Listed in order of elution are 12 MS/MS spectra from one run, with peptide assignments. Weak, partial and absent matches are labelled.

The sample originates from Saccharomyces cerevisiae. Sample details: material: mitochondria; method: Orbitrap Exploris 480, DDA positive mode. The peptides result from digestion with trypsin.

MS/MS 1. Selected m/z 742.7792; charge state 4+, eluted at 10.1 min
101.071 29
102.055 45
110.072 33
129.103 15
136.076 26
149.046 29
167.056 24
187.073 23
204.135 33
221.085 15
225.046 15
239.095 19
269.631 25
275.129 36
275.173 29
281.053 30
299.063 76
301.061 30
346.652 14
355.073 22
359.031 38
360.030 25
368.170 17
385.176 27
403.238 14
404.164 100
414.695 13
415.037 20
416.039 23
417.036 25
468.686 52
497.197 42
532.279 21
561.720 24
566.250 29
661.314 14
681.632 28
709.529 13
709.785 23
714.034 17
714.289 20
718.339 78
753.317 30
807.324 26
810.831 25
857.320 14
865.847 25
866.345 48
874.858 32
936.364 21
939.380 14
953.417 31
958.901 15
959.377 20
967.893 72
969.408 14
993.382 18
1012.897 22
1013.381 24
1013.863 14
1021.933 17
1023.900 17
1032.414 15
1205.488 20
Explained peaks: none
Match: not identified

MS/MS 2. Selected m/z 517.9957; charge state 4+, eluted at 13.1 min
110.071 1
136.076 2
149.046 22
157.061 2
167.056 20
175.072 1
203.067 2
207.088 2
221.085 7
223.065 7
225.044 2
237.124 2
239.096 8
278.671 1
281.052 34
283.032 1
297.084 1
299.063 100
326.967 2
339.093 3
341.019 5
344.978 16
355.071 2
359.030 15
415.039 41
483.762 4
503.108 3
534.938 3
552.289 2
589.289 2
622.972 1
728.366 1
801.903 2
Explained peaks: none
Match: no peptide assigned

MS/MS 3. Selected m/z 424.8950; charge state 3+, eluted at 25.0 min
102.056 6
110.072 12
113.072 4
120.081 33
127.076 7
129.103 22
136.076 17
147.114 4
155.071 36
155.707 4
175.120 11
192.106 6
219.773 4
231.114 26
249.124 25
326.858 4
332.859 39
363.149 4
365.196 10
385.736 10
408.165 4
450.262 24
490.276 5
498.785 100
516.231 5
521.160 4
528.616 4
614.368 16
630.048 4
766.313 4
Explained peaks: none
Match: unidentified

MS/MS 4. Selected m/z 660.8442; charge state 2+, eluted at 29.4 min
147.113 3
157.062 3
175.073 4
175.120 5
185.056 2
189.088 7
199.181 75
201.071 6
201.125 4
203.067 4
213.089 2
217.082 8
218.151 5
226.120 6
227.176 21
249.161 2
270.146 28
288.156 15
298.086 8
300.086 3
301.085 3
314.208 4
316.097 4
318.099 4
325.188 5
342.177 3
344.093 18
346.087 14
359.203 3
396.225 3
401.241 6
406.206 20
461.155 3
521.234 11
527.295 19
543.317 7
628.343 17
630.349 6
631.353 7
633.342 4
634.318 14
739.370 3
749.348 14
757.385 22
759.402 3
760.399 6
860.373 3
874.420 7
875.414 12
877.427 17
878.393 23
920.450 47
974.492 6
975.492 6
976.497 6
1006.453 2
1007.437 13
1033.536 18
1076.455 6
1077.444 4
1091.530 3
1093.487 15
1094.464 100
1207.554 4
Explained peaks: none
Match: unassigned

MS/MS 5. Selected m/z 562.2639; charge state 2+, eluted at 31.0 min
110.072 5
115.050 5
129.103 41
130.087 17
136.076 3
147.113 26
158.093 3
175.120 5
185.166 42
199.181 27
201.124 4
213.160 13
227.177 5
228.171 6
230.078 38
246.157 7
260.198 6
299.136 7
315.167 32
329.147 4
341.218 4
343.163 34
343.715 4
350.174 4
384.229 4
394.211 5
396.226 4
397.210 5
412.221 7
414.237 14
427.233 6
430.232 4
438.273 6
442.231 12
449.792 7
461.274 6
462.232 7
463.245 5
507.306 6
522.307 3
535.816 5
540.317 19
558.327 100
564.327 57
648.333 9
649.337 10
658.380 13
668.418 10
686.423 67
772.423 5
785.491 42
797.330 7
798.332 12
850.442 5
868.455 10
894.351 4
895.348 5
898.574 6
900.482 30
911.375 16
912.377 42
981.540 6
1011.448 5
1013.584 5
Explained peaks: {"158.093": "y1-NH3+", "175.120": "y1+", "185.166": "a2+", "213.160": "b2+", "246.157": "y2+", "462.232": "y4+", "648.333": "y6+", "797.330": "y7+", "894.351": "y8-NH3+", "911.375": "y8+"}
Match: LVNC(mmts)SVSEAR
ID confidence: very likely, 90%
Other candidates: n/a

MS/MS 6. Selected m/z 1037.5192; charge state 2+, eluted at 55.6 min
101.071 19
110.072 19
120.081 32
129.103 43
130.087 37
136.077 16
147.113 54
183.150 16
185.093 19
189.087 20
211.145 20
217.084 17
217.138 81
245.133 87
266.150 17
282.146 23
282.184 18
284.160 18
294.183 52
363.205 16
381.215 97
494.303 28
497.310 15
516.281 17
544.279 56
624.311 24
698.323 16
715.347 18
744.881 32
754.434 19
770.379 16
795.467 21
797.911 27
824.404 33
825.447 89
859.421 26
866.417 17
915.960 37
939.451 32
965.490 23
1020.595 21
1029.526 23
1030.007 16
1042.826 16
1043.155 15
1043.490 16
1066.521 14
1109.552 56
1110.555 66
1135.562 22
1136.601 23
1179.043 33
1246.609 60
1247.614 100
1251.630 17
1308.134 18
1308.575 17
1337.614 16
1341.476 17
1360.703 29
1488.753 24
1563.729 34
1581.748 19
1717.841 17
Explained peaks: {"110.072": "Imm-H", "120.081": "Imm-F", "129.103": "y1-H2O+", "130.087": "y1-NH3+", "147.113": "y1+", "217.138": "a2+", "245.133": "b2+", "294.183": "y2+", "363.205": "y3-H2O+", "381.215": "y3+", "494.303": "y4+", "698.323": "b7-NH3+", "715.347": "b7+", "939.451": "y8+", "965.490": "b9+", "1109.552": "y10+", "1110.555": "y10+ M+1", "1246.609": "y11+", "1563.729": "b15-NH3+"}
Match: MLINDGAIHAVDSNELSFK
ID confidence: near certain, 99%
Other candidates: n/a

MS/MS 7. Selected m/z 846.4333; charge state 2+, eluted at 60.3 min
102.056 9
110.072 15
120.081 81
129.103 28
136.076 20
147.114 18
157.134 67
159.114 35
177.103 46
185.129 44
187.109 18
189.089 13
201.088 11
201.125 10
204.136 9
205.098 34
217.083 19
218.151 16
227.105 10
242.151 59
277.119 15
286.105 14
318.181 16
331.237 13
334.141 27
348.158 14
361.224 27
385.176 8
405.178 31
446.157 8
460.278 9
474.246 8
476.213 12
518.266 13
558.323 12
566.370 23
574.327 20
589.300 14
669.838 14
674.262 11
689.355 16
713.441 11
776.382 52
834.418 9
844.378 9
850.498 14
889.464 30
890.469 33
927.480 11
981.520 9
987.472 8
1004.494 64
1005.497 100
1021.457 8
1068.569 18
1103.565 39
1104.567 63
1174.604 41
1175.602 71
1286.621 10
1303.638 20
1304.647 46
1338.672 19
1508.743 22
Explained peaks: none
Match: no reliable match

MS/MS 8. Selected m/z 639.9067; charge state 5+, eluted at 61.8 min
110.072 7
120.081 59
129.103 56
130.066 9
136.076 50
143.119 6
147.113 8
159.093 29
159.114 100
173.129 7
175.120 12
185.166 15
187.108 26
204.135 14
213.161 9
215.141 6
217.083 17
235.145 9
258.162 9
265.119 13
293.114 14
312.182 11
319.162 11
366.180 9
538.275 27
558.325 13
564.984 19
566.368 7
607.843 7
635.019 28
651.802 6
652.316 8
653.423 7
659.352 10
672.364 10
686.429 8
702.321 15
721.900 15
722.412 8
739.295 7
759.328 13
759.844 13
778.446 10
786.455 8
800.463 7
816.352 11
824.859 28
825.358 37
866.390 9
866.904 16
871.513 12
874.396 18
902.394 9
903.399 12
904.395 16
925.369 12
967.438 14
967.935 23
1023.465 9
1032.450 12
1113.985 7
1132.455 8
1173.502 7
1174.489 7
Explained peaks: {"110.072": "Imm-H", "120.081": "Imm-F", "136.076": "Imm-Y", "159.093": "Imm-W", "175.120": "y1+", "185.166": "a2+", "213.161": "b2+", "312.182": "y2+", "538.275": "y4+", "558.325": "b11-H2O++", "652.316": "y5+", "759.328": "y12++", "800.463": "b8+", "816.352": "y13-NH3++", "824.859": "y13++", "825.358": "y13++ M+1", "871.513": "b9+", "874.396": "y14++", "967.438": "y15++", "967.935": "y15++ M+1", "1173.502": "y9+"}
Match: VLKPGGTFAVYEWVMTDKYDENNPEHR
ID confidence: very likely, 90%
Other candidates: n/a

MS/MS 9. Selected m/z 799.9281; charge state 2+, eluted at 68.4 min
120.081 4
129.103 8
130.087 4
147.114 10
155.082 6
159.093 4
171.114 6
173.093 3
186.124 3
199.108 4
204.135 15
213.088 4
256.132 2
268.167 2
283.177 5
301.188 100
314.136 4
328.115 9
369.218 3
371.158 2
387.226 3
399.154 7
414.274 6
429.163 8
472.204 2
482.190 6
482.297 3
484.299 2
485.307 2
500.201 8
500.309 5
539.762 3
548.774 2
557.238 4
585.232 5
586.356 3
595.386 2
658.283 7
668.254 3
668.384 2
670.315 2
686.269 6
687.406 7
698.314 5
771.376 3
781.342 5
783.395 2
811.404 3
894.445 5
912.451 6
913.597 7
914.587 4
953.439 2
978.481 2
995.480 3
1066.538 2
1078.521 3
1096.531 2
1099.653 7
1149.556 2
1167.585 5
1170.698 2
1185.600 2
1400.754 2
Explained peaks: none
Match: unknown

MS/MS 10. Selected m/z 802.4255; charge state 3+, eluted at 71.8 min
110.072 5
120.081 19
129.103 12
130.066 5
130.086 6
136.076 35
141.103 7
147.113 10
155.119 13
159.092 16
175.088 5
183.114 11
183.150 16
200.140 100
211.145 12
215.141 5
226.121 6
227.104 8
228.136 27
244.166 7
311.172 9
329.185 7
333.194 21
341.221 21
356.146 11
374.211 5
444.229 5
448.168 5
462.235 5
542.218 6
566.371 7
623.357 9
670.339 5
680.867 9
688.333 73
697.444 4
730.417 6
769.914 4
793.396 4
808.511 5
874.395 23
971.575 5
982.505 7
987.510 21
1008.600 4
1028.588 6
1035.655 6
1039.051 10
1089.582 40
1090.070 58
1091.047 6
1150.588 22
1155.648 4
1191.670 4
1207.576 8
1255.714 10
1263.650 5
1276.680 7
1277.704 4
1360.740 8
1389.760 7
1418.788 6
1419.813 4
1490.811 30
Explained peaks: {"129.103": "y1-H2O+", "130.086": "y1-NH3+", "136.076": "Imm-Y", "147.113": "y1+", "159.092": "Imm-W", "200.140": "a2+", "215.141": "int IT", "226.121": "int PQ", "227.104": "int PE", "228.136": "b2+", "311.172": "b3-H2O+", "329.185": "b3+", "333.194": "y2+", "356.146": "int PEE", "444.229": "y3-H2O+", "462.235": "y3+", "688.333": "y5+", "697.444": "b6+", "874.395": "y7+", "982.505": "y16++", "1035.655": "b9+", "1039.051": "y17++", "1089.582": "y18++", "1207.576": "y10+", "1255.714": "b11+", "1418.788": "b12+"}
Match: NITLVRPQLYGYIADPEEWK
ID confidence: near certain, 99%
Other candidates: n/a

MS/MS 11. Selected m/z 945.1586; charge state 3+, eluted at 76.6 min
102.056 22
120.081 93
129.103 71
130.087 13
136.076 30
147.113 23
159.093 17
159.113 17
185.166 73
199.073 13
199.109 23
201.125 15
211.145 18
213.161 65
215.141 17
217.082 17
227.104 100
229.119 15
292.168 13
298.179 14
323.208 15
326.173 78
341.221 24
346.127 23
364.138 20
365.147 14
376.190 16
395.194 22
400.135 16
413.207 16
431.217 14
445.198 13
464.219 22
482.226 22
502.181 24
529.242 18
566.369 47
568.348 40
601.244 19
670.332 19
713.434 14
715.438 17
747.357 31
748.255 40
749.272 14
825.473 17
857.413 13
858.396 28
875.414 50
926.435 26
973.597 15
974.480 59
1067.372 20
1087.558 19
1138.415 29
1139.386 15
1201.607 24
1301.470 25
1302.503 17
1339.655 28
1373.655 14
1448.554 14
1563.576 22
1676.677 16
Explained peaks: none
Match: none found

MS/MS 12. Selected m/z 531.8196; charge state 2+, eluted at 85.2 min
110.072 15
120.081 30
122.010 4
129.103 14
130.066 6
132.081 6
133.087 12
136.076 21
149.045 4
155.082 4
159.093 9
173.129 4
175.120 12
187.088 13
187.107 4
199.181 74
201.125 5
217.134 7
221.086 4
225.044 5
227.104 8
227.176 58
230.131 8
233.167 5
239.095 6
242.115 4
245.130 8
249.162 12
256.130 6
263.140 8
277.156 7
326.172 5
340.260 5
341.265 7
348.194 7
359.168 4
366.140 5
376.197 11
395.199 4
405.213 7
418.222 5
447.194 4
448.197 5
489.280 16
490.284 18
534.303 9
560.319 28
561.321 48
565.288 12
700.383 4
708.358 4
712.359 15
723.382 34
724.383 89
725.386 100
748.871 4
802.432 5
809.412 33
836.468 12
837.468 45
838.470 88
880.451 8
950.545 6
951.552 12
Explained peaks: none
Match: no reliable match